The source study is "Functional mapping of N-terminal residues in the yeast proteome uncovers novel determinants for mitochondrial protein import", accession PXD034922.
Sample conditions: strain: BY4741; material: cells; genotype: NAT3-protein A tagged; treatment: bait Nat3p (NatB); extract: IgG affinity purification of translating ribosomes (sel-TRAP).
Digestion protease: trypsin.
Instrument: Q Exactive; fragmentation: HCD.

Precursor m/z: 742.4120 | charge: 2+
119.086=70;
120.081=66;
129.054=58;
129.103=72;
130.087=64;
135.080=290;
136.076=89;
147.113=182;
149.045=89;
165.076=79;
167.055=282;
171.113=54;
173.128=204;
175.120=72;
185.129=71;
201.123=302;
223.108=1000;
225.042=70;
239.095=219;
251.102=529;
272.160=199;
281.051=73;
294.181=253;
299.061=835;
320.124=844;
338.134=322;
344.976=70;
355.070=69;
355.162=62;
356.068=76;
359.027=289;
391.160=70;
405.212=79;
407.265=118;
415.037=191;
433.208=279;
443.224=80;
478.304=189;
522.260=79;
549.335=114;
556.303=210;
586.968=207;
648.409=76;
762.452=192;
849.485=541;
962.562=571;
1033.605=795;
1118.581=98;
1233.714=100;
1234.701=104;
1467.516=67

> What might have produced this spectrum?
SYSIALSNVAAIFK (0.99)

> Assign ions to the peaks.
y1 (147.113), y2 (294.181), y3 (407.265), y4 (478.304), y5 (549.335), y6 (648.409), y7 (762.452), y8 (849.485), y9 (962.562), y10 (1033.605), y12 (1233.714), b2 (251.102), b3 (338.134), b5 (522.260), y1-H2O (129.103), y1-NH3 (130.087), b3-H2O (320.124), b4-H2O (433.208), a2 (223.108), VA internal (171.113), SI-CO internal (173.128), IA internal (185.129), SI internal (201.123), SIA internal (272.160), imm F (120.081), imm Y (136.076)

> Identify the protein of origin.
Mediator of RNA polymerase II transcription subunit 15 (GAL11, P19659), residues 955 to 968.

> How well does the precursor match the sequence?
The calculated value is m/z 742.4114, and the resulting error is +0.8 ppm.

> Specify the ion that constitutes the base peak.
Peak m/z 223.108 -> a2: the first 2 residues (SY), charge 1+, minus CO.